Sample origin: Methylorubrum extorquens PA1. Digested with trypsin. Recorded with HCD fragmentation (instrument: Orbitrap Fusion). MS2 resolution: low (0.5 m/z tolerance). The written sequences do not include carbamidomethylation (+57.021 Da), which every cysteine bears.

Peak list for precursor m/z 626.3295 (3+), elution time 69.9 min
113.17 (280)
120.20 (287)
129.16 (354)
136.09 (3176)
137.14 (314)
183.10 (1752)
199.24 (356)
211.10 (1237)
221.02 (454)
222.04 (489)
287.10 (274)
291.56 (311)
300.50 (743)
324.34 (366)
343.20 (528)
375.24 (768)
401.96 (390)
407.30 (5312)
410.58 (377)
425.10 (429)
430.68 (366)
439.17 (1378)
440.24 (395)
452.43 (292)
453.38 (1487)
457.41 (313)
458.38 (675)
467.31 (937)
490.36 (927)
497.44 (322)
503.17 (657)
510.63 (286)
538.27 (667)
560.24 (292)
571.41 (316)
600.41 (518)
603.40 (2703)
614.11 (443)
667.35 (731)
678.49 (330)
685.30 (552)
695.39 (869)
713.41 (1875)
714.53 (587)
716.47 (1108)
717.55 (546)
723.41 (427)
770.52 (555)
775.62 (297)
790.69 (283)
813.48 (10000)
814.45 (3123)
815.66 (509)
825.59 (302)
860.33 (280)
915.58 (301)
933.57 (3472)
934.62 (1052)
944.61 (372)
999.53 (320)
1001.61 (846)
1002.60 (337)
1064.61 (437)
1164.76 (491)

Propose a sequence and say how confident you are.
- TDKASPIYGMPILDVEK - near certain

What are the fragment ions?
129.16 is y1-H2O+; 136.09 is immonium Y; 375.24 is y3+; 407.30 is y7++; 439.17 is b8++; 467.31 is b9++; 490.36 is y4+; 600.41 is b6+; 603.40 is y5+; 695.39 is b7-H2O+; 713.41 is b7+; 714.53 is b7+ isotope; 716.47 is y6+; 717.55 is y6+ isotope; 813.48 is y7+; 814.45 is y7+ isotope; 933.57 is b9+; 934.62 is b9+ isotope; 944.61 is y8+; 1001.61 is y9+; 1002.60 is y9+ isotope; 1064.61 is b10+; 1164.76 is y10+

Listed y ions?
y3, y4, y5, y6, y7, y8, y9 and y10.

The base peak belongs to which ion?
The ion observed at m/z 813.48 is y7+. It represents the last 7 residues (PILDVEK), charge 1+.

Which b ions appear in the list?
b6, b7, b8, b9 and b10.

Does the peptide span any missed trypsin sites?
1 in total, after K3.